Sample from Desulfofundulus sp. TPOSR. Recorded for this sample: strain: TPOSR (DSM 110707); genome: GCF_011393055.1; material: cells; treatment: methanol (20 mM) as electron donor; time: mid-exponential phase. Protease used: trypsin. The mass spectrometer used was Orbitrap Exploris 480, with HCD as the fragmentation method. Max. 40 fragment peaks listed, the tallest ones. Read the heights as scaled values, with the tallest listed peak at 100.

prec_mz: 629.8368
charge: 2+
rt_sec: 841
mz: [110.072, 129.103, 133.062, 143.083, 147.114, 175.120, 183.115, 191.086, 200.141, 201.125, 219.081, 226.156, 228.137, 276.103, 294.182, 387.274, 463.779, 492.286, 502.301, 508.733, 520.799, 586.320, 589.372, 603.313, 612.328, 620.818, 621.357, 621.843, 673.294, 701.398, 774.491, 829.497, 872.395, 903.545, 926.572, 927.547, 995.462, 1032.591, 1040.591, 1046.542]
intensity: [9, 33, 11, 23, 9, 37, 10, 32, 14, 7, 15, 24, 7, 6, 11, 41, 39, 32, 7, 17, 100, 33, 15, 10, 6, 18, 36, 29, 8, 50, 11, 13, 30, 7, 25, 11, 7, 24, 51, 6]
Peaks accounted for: y1 +R 175.120, y3 +VL 387.274, y4 +D 502.301, y6 +AQ 701.398, y7 +K 829.497, y8^2+ +P 463.779, y9^2+ +G 492.286, y10 +G 1040.591, y10^2+ 520.799, y11^2+ +M 586.320, b2 +SM 219.081, b3 +G 276.103, b9 872.395, a2 191.086, internal KA 200.141, internal PK 226.156
Peptide: SMGGPKAQDVLR (99%)
Modified residues: none
Elemental formula: C52H91N17O17S
Calculated mass: 1257.6500 Da
Error: +7.2 ppm
Explained intensity: 60%
Cleavages seen: 9 of 11
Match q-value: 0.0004
Precursor neutral mass: 1257.659 Da
Cleavage: one end was not made by the enzyme
Stretches of unproven order: A7-Q8, V10-L11